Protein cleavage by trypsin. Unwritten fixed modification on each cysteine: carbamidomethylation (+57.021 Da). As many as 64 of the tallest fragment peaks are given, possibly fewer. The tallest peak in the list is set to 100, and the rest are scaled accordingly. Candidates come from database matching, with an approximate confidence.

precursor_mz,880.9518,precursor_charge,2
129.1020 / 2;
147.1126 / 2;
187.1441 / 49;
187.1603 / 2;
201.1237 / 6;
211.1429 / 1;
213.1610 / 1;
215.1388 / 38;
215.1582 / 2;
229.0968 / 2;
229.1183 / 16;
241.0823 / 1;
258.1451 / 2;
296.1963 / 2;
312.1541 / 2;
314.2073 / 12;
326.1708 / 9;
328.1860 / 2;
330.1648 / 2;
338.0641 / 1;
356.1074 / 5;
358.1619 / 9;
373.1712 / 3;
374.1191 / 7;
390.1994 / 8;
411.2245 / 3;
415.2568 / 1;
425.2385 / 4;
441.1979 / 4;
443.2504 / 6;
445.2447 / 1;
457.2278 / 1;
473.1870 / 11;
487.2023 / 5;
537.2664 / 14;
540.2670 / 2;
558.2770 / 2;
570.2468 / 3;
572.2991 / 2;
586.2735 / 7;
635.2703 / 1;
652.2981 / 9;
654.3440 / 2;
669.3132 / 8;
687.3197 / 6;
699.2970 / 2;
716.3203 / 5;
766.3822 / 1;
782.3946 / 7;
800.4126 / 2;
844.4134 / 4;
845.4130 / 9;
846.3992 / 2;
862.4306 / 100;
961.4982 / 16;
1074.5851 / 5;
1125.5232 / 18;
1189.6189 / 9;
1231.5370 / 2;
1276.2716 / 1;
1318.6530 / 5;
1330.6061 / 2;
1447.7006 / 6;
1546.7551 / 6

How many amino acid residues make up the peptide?
Residues: 15.

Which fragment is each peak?
- y1-H2O, 129.1020
- y1, 147.1126
- a2, 187.1441
- VE-CO internal, 201.1237
- PL internal, 211.1429
- IV internal, 213.1610
- b2, 215.1388
- VE internal, 229.1183
- y2-H2O, 258.1451
- b3-H2O, 296.1963
- b3, 314.2073
- PLD internal, 326.1708
- DLV internal, 328.1860
- EED-H2O internal, 356.1074
- VEE internal, 358.1619
- y3-NH3, 373.1712
- EED internal, 374.1191
- y3, 390.1994
- a4, 415.2568
- b4-H2O, 425.2385
- b4, 443.2504
- EDLV internal, 457.2278
- VEED internal, 473.1870
- EEDL internal, 487.2023
- y4, 537.2664
- b5, 572.2991
- y5-NH3, 635.2703
- y5, 652.2981
- b6-H2O, 669.3132
- b6, 687.3197
- PLDFNE internal, 716.3203
- b7-H2O, 782.3946
- b7, 800.4126
- y7-H2O, 844.4134
- y7-NH3, 845.4130
- y7, 862.4306
- y8, 961.4982
- y9, 1074.5851
- y10, 1189.6189
- y11, 1318.6530
- y12, 1447.7006
- y13, 1546.7551

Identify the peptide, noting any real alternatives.
1. TIVEEDLVPLDFNEK, 99%

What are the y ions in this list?
y1, y3, y4, y5, y7, y8, y9, y10, y11, y12 and y13.

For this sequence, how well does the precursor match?
Taking 880.9513 as the calculated m/z, the error equals +0.6 ppm.

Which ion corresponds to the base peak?
At m/z 862.4306: y7, corresponding to the last 7 residues (PLDFNEK), charge 1+.